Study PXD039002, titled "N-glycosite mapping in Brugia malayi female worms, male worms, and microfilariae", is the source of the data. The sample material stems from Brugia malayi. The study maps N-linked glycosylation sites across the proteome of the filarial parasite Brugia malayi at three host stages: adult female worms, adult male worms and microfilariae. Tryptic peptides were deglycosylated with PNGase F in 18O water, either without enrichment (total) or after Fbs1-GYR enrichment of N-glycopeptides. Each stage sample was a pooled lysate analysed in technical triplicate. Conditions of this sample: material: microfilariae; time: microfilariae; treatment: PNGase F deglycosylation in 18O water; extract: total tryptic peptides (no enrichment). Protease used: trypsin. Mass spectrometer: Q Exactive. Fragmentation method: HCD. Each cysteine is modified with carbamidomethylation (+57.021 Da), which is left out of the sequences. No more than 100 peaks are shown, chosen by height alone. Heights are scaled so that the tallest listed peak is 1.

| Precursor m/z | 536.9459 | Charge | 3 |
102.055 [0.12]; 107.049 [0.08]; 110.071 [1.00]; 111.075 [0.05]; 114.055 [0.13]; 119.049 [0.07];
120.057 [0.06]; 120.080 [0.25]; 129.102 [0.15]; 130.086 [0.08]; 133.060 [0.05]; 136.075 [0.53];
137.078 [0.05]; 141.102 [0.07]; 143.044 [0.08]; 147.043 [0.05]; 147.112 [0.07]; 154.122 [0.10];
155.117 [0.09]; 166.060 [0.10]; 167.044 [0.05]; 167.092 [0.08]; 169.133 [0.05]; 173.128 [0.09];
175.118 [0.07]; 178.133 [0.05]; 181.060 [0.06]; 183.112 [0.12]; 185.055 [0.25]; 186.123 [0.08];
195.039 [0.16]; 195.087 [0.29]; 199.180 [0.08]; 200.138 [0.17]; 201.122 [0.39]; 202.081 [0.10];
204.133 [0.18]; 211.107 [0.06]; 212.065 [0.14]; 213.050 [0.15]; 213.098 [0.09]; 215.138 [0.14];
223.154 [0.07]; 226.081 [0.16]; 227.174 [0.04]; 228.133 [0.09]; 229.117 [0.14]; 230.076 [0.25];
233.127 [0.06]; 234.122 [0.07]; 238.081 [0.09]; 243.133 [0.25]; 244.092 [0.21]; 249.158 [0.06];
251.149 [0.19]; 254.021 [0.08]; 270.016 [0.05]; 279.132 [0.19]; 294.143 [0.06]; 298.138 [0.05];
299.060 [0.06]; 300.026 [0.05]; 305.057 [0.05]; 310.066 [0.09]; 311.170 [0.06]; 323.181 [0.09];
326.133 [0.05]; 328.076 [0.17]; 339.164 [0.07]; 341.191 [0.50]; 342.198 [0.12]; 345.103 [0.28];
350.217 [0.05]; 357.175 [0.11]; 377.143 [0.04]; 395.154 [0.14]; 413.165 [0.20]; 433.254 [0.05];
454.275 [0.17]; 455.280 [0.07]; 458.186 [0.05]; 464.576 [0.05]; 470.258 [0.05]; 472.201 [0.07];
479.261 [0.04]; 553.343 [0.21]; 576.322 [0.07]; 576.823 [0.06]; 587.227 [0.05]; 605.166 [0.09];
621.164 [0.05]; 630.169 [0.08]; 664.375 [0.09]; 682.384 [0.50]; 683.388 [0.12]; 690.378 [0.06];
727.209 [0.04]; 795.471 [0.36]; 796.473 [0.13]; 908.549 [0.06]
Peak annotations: {"102.055": "E immonium", "110.071": "H immonium", "111.075": "H immonium iso1", "129.102": "y1-18", "130.086": "y1-17", "147.112": "y1", "186.123": "y2-18", "202.081": "a2", "204.133": "y2", "212.065": "b2-18", "213.050": "b2-17", "230.076": "b2", "323.181": "y3-18", "328.076": "b3-17", "339.164": "LEN-18 internal", "341.191": "y3", "342.198": "IEV internal", "345.103": "b3", "350.217": "VIH internal", "357.175": "LEN internal", "454.275": "y4", "455.280": "y4 iso1", "458.186": "b4", "470.258": "LENI internal", "472.201": "NDLE internal", "479.261": "EVIH internal", "553.343": "y5", "576.322": "y10^2+", "576.823": "y10^2+ iso1", "587.227": "b5", "664.375": "y6-18", "682.384": "y6", "683.388": "y6 iso1", "690.378": "y12^2+", "795.471": "y7", "796.473": "y7 iso1", "908.549": "y8"}
Hits: {"DNDLENIIEVIHGK": "secure, 99%"}
PTMs: none
Elemental formula: C69H113N19O25
Monoisotopic mass: 1607.8155 Da
Mass error: +0.2 ppm
Explained intensity: 46%
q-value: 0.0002
Residues the ladder does not order: D1-N2